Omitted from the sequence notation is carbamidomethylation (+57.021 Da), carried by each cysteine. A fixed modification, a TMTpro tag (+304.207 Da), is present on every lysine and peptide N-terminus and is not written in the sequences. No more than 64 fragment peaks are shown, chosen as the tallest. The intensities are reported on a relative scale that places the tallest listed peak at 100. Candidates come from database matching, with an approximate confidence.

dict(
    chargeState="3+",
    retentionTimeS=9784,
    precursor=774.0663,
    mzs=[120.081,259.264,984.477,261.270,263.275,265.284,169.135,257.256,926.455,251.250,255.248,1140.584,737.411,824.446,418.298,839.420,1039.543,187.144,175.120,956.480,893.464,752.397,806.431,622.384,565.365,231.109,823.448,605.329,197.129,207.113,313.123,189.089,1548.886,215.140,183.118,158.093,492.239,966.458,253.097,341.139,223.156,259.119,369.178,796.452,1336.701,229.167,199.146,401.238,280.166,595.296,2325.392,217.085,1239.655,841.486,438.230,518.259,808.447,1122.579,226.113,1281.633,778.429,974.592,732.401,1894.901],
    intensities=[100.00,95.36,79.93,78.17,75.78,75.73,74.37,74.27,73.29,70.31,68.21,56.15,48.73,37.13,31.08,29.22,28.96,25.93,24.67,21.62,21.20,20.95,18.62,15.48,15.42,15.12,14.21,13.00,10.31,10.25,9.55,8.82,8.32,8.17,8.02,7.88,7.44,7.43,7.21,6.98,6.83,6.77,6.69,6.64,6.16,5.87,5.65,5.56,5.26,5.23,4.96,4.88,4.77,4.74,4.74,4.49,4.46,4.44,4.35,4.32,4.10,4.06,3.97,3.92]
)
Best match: LFGDSCPVTLSSFLTSER
Est. probability: 99%
Other candidates: none found
PTMs: only the fixed ones
Chemical formula: C96[13C]7H163N23[15N]2O33S
Mass error: +1.3 ppm
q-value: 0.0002
Peaks accounted for:
* 175.120 = y1+
* 492.239 = y4+
* 605.329 = y5+
* 752.397 = y6+
* 839.420 = y7+
* 926.455 = y8+
* 1039.543 = y9+
* 1140.584 = y10+
* 1239.655 = y11+
* 1336.701 = y12+
* 418.298 = b1+
* 565.365 = b2+
* 622.384 = b3+
* 737.411 = b4+
* 824.446 = b5+
* 984.477 = b6+
* 1281.633 = b9+
* 158.093 = y1-NH3+
* 1122.579 = y10-H2O+
* 806.431 = b5-H2O+
* 966.458 = b6-H2O+
* 796.452 = a5+
* 956.480 = a6+
* 169.135 = PV-CO internal
* 187.144 = TL-CO internal
* 197.129 = PV internal
* 215.140 = TL internal
* 401.238 = VTLS internal
* 120.081 = F immonium

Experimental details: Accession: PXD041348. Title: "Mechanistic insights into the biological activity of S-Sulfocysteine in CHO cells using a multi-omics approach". Sample: Cricetulus griseus. Experimental condition: run type: fraction series; strain: CHO-K1 GS; material: cells; extract: tryptic peptides, high pH reversed-phase fraction; fraction: fraction 4. Digestion of the proteins employed trypsin. Instrument used: timsTOF Pro.